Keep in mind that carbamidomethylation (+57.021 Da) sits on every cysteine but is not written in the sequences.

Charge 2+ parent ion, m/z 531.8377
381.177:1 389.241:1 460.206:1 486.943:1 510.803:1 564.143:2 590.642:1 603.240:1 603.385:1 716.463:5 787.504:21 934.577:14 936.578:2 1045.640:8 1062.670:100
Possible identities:
1. KFALK(hib)TLR | 85%
Explained intensity: 87%; Source protein: Large ribosomal subunit protein uL30 (Rpl7, P14148); Taxon: Mus musculus
Explained peaks:
  603.385 y4
  716.463 y5
  787.504 y6
  934.577 y7
  1062.670 prec

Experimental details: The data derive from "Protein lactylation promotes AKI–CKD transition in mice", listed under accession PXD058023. The sample was sourced from Mus musculus. Sample details: material: kidney. The proteins were cleaved with trypsin. The measurements were made on timsTOF Pro. Fragment peaks have been charge-reduced to 1+ wherever their charge could be determined.